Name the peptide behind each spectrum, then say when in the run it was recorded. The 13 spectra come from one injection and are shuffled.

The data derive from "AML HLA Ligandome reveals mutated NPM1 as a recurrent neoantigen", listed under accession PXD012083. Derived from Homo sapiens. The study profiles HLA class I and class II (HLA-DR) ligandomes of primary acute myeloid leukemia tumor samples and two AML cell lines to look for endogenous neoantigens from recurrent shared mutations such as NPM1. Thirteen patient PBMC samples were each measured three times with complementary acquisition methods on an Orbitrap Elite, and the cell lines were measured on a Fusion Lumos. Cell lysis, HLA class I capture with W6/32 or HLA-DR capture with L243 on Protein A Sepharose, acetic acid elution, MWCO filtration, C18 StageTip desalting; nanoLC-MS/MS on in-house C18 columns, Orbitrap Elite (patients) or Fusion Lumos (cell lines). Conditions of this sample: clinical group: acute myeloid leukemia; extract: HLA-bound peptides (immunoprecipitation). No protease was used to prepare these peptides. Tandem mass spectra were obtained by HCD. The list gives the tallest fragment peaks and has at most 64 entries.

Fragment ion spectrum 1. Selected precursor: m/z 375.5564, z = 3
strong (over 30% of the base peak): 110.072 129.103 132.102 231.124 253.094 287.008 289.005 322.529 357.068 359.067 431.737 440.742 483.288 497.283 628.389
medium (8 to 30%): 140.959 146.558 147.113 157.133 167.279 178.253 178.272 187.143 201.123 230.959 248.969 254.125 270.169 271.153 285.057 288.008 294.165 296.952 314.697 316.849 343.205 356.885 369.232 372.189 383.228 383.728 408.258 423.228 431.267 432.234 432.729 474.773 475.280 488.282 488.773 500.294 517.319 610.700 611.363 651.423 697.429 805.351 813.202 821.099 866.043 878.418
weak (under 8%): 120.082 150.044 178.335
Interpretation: NRTKKHDLL, firm
Assigned peaks: 440.742 -> b7(2+), 110.072 -> imm(H), 132.102 -> y1, 497.283 -> b8(2+), 628.389 -> b5, 431.737 -> b7-H2O(2+), 254.125 -> b2-NH3, 271.153 -> b2, 500.294 -> b4, 488.282 -> b8-H2O(2+), 488.773 -> b8-NH3(2+), 314.697 -> b5(2+), 383.228 -> b6(2+), 611.363 -> b5-NH3
RT (min): 11.2

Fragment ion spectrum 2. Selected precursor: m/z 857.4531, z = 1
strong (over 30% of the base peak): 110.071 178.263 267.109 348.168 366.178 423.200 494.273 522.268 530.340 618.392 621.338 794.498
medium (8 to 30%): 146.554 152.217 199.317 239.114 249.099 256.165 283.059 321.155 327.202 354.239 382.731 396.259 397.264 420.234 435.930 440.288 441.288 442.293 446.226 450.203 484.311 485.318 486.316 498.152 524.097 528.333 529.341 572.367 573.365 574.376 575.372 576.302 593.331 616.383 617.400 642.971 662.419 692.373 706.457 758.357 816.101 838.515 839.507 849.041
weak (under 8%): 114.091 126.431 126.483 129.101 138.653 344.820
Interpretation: HEVGVVAF, firm
Assigned peaks: 267.109 -> b2, 522.268 -> b5, 494.273 -> a5, 366.178 -> b3, 110.071 -> imm(H), 621.338 -> b6, 423.200 -> b4, 239.114 -> a2, 692.373 -> b7, 327.202 -> internal-GVVA, 256.165 -> internal-VGV
RT (min): 64.1

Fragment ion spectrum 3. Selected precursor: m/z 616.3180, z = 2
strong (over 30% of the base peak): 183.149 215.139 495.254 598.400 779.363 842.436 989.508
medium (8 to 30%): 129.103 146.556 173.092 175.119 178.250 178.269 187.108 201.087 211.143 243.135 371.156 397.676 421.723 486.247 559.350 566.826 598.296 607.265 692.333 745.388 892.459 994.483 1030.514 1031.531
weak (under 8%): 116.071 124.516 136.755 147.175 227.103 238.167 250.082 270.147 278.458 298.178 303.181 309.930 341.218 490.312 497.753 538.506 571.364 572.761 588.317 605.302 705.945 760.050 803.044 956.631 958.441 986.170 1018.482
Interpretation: EIPISSSQTNR, firm
Assigned peaks: 779.363 -> y7, 495.254 -> y9(2+), 989.508 -> y9, 183.149 -> internal-IP-CO, 842.436 -> b8, 215.139 -> a2, 692.333 -> y6, 892.459 -> y8, 211.143 -> internal-IP, 486.247 -> y9-H2O(2+), 243.135 -> b2, 175.119 -> y1, 605.302 -> y5, 298.178 -> internal-PIS
RT (min): 36.4

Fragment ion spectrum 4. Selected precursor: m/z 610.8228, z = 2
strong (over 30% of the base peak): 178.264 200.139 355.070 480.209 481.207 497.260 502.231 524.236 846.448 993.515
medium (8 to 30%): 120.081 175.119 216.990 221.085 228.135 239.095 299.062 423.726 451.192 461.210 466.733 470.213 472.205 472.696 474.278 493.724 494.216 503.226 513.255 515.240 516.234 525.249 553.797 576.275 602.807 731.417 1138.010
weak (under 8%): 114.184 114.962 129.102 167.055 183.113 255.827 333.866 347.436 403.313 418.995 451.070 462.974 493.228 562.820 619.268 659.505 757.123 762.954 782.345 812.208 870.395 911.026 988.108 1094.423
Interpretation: NIFDEKGNKR, firm
Assigned peaks: 993.515 -> y8, 200.139 -> a2, 497.260 -> y8(2+), 846.448 -> y7, 228.135 -> b2, 731.417 -> y6, 175.119 -> y1, 553.797 -> y9(2+), 474.278 -> y4, 423.726 -> y7(2+), 120.081 -> imm(F), 619.268 -> b5
RT (min): 29.7

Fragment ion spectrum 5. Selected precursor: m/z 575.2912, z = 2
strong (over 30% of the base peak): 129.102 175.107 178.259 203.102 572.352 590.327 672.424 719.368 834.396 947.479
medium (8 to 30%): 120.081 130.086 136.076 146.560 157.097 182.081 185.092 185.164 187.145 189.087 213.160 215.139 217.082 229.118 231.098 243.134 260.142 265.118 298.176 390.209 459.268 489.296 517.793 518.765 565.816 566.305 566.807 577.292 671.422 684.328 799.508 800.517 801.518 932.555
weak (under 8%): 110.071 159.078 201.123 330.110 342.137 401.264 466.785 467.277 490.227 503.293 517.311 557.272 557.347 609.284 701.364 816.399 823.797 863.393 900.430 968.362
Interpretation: TTLDESLTNR, firm
Assigned peaks: 834.396 -> y7, 947.479 -> y8, 590.327 -> y5, 719.368 -> y6, 175.107 -> a2, 203.102 -> b2, 390.209 -> y3, 185.092 -> b2-H2O, 298.176 -> b3-H2O, 503.293 -> y4, 701.364 -> y6-H2O
RT (min): 48.1

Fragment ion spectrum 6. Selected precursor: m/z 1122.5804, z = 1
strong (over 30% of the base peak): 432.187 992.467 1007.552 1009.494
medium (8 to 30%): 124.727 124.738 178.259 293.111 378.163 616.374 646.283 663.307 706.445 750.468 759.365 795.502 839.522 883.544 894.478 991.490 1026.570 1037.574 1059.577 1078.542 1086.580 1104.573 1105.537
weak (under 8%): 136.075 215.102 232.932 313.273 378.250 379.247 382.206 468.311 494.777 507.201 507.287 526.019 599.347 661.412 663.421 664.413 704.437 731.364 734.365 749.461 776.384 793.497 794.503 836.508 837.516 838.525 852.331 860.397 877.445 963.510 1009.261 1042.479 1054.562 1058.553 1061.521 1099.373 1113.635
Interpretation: DVYERLTNL, firm
Assigned peaks: 1007.552 -> y8, 1105.537 -> p-NH3, 616.374 -> y5, 663.307 -> b5, 1104.573 -> p-H2O, 991.490 -> b8, 378.163 -> b3, 646.283 -> b5-NH3, 759.365 -> b6-NH3, 507.201 -> b4, 599.347 -> y5-NH3, 136.075 -> imm(Y), 215.102 -> b2, 877.445 -> b7, 776.384 -> b6
RT (min): 76.4

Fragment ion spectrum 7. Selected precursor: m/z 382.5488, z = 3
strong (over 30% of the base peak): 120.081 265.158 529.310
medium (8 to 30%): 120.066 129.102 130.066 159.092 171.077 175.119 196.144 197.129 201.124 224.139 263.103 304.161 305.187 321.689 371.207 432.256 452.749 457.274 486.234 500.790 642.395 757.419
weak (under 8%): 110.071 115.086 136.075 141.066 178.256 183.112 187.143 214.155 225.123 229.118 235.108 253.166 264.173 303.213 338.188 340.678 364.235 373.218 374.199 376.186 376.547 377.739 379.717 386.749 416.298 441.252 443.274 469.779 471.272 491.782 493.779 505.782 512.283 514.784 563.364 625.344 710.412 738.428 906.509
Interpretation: QLFDIPKER, firm
Assigned peaks: 529.310 -> y4, 120.081 -> imm(F), 265.158 -> y4(2+), 486.234 -> b4-H2O, 201.124 -> internal-DI-CO, 432.256 -> y3, 371.207 -> b3-H2O, 263.103 -> internal-FD, 175.119 -> y1, 757.419 -> y6, 224.139 -> b2-H2O, 452.749 -> y7(2+), 304.161 -> y2, 642.395 -> y5, 512.283 -> y4-NH3, 376.547 -> p-H2O(3+), 235.108 -> internal-FD-CO, 214.155 -> a2, 225.123 -> b2-NH3, 376.186 -> internal-LFD, 229.118 -> internal-DI
RT (min): 61.1

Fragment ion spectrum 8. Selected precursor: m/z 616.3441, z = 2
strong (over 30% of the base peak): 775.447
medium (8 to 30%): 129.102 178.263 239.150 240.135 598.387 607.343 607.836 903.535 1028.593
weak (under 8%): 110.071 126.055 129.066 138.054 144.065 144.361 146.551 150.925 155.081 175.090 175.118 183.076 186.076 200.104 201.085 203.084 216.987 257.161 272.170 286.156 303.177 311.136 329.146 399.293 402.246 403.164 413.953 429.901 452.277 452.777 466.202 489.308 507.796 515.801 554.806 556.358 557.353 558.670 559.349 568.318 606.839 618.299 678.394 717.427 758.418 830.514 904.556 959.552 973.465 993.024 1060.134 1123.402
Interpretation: EAQKPYLVQR, firm
Assigned peaks: 775.447 -> y6, 607.343 -> p-H2O(2+), 903.535 -> y7, 607.836 -> p-NH3(2+), 183.076 -> b2-H2O, 678.394 -> y5, 402.246 -> y3, 329.146 -> b3, 175.118 -> y1, 758.418 -> y6-NH3, 507.796 -> y8-NH3(2+), 452.777 -> y7(2+) iso1, 257.161 -> internal-QK, 311.136 -> b3-H2O, 452.277 -> y7(2+), 201.085 -> b2, 200.104 -> internal-AQ, 303.177 -> y2, 286.156 -> y2-NH3
RT (min): 34.1

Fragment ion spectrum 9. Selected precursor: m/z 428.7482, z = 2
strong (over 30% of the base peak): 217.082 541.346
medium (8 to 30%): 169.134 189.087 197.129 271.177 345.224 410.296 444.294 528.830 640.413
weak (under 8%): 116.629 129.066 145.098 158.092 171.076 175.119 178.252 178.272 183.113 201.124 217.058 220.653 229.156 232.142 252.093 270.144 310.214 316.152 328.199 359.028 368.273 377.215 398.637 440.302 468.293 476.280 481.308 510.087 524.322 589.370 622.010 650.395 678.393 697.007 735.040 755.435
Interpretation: TDVPVIGR, firm
Assigned peaks: 541.346 -> y5, 217.082 -> b2, 271.177 -> y5(2+), 345.224 -> y3, 444.294 -> y4, 189.087 -> a2, 197.129 -> internal-VP, 640.413 -> y6, 169.134 -> internal-VP-CO, 175.119 -> y1, 524.322 -> y5-NH3, 232.142 -> y2, 755.435 -> y7, 328.199 -> y3-NH3, 316.152 -> b3, 158.092 -> y1-NH3, 310.214 -> internal-PVI
RT (min): 49.2

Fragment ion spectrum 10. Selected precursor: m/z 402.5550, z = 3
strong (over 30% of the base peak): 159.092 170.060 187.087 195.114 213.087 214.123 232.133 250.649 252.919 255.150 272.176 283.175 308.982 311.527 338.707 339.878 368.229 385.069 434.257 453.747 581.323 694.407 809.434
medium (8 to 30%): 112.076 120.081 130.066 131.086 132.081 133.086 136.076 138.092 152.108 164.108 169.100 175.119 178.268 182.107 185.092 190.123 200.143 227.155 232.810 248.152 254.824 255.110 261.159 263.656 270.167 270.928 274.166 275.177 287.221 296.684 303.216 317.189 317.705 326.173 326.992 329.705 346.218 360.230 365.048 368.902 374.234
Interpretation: WIPDLFMKR, firm
Assigned peaks: 809.434 -> y6, 272.176 -> a2, 694.407 -> y5, 581.323 -> y4, 159.092 -> imm(W), 434.257 -> y3, 453.747 -> y7(2+), 175.119 -> y1, 120.081 -> imm(F), 326.173 -> internal-IPD, 303.216 -> y2
RT (min): 86.7

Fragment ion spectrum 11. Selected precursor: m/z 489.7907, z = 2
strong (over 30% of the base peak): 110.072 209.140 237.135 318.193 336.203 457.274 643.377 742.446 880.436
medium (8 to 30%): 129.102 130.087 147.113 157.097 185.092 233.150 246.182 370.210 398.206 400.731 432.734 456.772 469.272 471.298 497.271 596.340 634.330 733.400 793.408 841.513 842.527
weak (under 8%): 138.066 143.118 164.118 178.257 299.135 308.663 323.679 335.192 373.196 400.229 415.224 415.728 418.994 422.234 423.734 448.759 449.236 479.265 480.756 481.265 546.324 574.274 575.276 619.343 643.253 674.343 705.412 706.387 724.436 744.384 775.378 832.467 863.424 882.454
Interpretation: HVVPGSGVVK, firm
Assigned peaks: 742.446 -> y8, 643.377 -> y7, 209.140 -> a2, 237.135 -> b2, 318.193 -> b3-H2O, 110.072 -> imm(H), 336.203 -> b3, 841.513 -> y9, 733.400 -> b8, 497.271 -> internal-PGSGVV, 147.113 -> y1, 634.330 -> b7, 398.206 -> internal-PGSGV, 129.102 -> y1-H2O, 246.182 -> y2, 130.087 -> y1-NH3, 157.097 -> internal-GV, 471.298 -> y5-H2O, 724.436 -> y8-H2O, 832.467 -> b9, 546.324 -> y6, 308.663 -> b7-H2O(2+), 299.135 -> internal-PGSG
RT (min): 28.5

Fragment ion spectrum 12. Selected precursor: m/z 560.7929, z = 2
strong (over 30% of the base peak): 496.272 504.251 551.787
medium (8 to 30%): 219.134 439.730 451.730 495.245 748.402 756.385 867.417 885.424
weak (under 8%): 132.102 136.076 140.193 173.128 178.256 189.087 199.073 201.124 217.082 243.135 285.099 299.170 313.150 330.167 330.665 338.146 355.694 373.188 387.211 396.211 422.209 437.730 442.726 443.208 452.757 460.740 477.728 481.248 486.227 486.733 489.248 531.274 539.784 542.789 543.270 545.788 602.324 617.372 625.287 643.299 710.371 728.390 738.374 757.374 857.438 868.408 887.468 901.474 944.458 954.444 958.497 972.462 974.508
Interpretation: ESRMRIESL, firm
Assigned peaks: 551.787 -> p-H2O(2+), 496.272 -> y8(2+), 495.245 -> b8(2+), 219.134 -> y2, 451.730 -> b7(2+), 885.424 -> b7-NH3, 756.385 -> b6-NH3, 748.402 -> y6, 132.102 -> y1, 972.462 -> b8-NH3, 330.665 -> b5(2+), 643.299 -> b5-NH3, 373.188 -> b3, 486.733 -> b8-NH3(2+), 887.468 -> y7-NH3, 199.073 -> b2-H2O, 974.508 -> y8-NH3, 387.211 -> b6(2+), 217.082 -> b2, 189.087 -> a2, 243.135 -> internal-IE, 330.167 -> y3-H2O, 452.757 -> y7(2+), 442.726 -> b7-H2O(2+), 201.124 -> y2-H2O
RT (min): 50.7

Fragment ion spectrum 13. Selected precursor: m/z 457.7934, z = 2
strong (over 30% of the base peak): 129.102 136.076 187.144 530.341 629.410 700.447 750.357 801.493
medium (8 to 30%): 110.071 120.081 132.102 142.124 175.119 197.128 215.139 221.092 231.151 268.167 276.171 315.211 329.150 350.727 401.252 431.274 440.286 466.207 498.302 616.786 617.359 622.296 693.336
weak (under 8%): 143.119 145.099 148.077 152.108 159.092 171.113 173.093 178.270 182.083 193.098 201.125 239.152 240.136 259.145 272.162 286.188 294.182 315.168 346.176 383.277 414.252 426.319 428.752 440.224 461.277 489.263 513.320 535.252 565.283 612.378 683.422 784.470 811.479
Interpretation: LTAVVQKR, firm
Assigned peaks: 700.447 -> y6, 530.341 -> y4, 629.410 -> y5, 801.493 -> y7, 187.144 -> a2, 431.274 -> y3, 401.252 -> y7(2+), 197.128 -> b2-H2O, 215.139 -> b2, 175.119 -> y1, 268.167 -> b3-H2O, 350.727 -> y6(2+), 315.211 -> y5(2+), 173.093 -> internal-TA, 683.422 -> y6-NH3, 143.119 -> internal-AV-CO, 145.099 -> internal-TA-CO, 513.320 -> y4-NH3, 286.188 -> y2-NH3, 272.162 -> internal-TAV, 784.470 -> y7-NH3, 171.113 -> internal-AV
Another precursor seems to contribute: YGAGVCSTR (2+), giving 221.092 -> b2, 466.207 -> y4, 622.296 -> y6, 693.336 -> y7, 750.357 -> y8
RT (min): 31.7